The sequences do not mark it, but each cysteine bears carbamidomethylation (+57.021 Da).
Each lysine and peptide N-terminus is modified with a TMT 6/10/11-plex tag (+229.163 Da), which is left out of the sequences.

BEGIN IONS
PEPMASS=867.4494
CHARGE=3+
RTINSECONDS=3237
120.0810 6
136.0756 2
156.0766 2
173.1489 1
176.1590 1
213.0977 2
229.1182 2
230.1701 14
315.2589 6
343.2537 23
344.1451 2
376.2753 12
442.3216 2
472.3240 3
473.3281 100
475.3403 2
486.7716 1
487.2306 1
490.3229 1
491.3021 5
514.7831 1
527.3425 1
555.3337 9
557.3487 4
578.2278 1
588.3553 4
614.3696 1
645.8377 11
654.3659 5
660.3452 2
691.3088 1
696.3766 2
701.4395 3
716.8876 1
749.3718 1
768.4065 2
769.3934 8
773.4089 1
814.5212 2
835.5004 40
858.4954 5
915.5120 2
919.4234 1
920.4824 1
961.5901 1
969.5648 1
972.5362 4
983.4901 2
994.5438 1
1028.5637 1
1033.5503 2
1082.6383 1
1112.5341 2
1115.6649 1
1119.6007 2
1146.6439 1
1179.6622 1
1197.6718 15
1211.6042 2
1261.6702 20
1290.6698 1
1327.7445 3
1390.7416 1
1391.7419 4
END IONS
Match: VIDGPFGGFNGVVEDVN(deam)YDK
Estimated confidence: almost certain
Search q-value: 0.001 | Measured neutral mass: 2599.326 Da | Residues the ladder does not order: V1-I2, P5-F6, N10-G11, D15-V16
Fragment ions: F immonium (120.0810) | Y immonium (136.0756) | whole tag (230.1701) | y1 (376.2753) | b2 (442.3216) | y2 (491.3021) | b3 (557.3487) | b4 (614.3696) | y3 (654.3659) | y4 (769.3934) | b6 (858.4954) | b7 (915.5120) | b8 (972.5362) | y6 (983.4901) | y7 (1112.5341) | b9 (1119.6007) | y8 (1211.6042) | b11 (1290.6698)

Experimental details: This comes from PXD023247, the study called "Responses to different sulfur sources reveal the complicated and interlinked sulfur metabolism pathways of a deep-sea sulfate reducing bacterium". Organism(s): Oceanidesulfovibrio marinus. Sample conditions: run type: fraction series; strain: CS1; material: cells. The protease used was trypsin. Setup: Q Exactive Plus, HCD.